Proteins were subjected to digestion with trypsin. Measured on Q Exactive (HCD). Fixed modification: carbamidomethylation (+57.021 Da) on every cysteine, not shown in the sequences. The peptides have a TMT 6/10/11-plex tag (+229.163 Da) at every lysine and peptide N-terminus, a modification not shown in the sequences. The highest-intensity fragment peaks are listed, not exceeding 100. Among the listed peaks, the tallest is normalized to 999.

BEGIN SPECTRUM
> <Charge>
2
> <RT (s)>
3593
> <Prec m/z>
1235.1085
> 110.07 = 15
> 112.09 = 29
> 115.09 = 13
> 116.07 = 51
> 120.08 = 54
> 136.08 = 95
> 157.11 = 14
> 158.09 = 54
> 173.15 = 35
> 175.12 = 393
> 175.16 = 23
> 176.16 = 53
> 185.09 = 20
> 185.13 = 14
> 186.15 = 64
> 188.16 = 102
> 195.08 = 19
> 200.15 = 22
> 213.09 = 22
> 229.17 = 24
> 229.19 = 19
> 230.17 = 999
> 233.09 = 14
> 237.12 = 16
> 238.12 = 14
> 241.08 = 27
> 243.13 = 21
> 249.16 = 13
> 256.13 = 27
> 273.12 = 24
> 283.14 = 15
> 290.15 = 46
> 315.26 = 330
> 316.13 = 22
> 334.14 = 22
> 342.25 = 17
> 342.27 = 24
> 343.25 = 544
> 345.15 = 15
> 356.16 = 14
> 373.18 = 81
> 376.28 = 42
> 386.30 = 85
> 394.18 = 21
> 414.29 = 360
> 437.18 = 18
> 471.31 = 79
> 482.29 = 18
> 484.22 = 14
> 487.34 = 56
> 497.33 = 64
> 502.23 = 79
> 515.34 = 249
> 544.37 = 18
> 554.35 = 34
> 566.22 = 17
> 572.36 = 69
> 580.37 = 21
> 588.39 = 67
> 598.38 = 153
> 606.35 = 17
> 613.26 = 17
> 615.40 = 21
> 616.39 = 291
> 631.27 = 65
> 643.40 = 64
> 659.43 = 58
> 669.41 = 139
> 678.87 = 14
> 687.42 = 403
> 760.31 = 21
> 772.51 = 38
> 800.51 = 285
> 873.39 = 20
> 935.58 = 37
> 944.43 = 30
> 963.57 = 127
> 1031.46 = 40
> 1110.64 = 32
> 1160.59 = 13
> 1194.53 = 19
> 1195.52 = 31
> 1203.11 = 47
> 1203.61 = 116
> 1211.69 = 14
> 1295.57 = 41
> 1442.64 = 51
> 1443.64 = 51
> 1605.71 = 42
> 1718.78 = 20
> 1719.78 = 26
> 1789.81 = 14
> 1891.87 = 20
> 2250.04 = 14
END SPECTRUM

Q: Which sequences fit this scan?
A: LATTALYFTYSALEEEM(ox)DR, 99%

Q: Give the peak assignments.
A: 112.09 = imm R-NH3 | 120.08 = imm F | 136.08 = imm Y | 157.11 = y1-H2O+ | 158.09 = y1-NH3+ | 175.12 = y1+ | 185.13 = internal-AL | 230.17 = intact tag | 243.13 = internal-LE | 273.12 = y2-NH3+ | 290.15 = y2+ | 315.26 = a1+ | 343.25 = b1+ | 373.18 = y3-CH4SO+ | 386.30 = a2+ | 414.29 = b2+ | 437.18 = y3+ | 487.34 = a3+ | 497.33 = b3-H2O+ | 502.23 = y4-CH4SO+ | 515.34 = b3+ | 566.22 = y4+ | 588.39 = a4+ | 598.38 = b4-H2O+ | 616.39 = b4+ | 631.27 = y5-CH4SO+ | 659.43 = a5+ | 669.41 = b5-H2O+ | 687.42 = b5+ | 760.31 = y6-CH4SO+ | 772.51 = a6+ | 800.51 = b6+ | 873.39 = y7-CH4SO+ | 935.58 = a7+ | 944.43 = y8-CH4SO+ | 963.57 = b7+ | 1031.46 = y9-CH4SO+ | 1110.64 = b8+ | 1194.53 = y10-CH4SO+ | 1203.11 = precursor-CH4SO++ | 1203.61 = precursor-CH4SO++ 13C | 1211.69 = b9+ | 1295.57 = y11-CH4SO+ | 1442.64 = y12-CH4SO+ | 1443.64 = y12-CH4SO+ 13C | 1605.71 = y13-CH4SO+ | 1718.78 = y14-CH4SO+ | 1719.78 = y14-CH4SO+ 13C

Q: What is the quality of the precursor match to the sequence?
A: The theoretical value, m/z 1235.1065, yields a relative error of +1.6 ppm.

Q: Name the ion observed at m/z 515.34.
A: m/z 515.34 is assigned as b3+, that is, the first 3 residues (LAT), charge 1+.

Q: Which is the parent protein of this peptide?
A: Heme oxygenase 2 (Hmox2, O70252), residues 68 to 86.